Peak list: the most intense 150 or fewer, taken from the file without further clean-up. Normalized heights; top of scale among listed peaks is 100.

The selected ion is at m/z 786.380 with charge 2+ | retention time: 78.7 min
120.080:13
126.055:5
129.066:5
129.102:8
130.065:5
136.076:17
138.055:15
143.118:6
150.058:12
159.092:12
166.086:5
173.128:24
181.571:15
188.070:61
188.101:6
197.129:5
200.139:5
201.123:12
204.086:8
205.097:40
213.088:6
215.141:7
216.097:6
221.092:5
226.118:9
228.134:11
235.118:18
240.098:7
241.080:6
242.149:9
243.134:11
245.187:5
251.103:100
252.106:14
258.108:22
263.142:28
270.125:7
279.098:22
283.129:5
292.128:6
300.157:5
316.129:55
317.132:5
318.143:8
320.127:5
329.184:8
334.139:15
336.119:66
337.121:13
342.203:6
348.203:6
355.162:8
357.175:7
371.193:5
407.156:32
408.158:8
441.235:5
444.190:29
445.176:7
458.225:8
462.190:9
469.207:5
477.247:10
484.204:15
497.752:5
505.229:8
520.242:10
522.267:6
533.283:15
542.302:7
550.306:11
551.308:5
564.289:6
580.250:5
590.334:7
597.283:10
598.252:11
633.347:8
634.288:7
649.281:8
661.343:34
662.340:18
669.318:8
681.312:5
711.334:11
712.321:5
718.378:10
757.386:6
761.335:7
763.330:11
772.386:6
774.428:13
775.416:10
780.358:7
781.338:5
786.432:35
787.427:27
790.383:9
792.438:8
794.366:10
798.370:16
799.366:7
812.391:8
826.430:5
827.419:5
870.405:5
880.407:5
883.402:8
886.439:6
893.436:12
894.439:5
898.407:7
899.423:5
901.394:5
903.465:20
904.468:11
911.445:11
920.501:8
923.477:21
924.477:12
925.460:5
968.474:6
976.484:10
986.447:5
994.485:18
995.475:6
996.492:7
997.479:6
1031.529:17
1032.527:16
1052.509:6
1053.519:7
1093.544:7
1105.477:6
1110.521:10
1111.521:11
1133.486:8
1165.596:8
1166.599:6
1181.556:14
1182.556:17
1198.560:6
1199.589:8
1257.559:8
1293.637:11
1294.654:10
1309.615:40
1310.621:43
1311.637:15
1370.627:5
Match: DYGALEPHINAQIM (prob. 99%)
Modifications: none
Chemical formula: C69H106N18O22S
Bonds covered: 11 of 13
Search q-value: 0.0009
From protein: Superoxide dismutase [Mn], mitochondrial (SOD2, P04179)
Position in protein: 34-47
Protein's organism: Homo sapiens
Precursor neutral mass: 1570.745 Da
Peaks accounted for: 150.058 is y1; 263.142 is y2; 826.430 is y7; 923.477 is y8; 1052.509 is y9; 1165.596 is y10; 279.098 is b2; 336.119 is b3; 407.156 is b4; 520.242 is b5; 649.281 is b6; 883.402 is b8; 1110.521 is b10; 1181.556 is b11; 1309.615 is b12; 251.103 is a2; 242.149 is internal GAL; 292.128 is internal YGA; 348.203 is internal PHI; 371.193 is internal GALE; 477.247 is internal LEPH; 533.283 is internal PHINA; 661.343 is internal PHINAQ; 136.076 is immonium Y; 252.106 is a2 13C; 337.121 is b3 13C; 408.158 is b4 13C; 662.340 is internal PHINAQ 13C; 924.477 is y8 13C; 1053.519 is y9 13C; 1111.521 is b10 13C; 1166.599 is y10 13C; 1182.556 is b11 13C; 1310.621 is b12 13C

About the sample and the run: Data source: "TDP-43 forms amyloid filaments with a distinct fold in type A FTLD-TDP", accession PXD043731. The sample derives from Homo sapiens. Peptides were generated by digestion with chymotrypsin. Acquisition: HCD on Orbitrap Eclipse.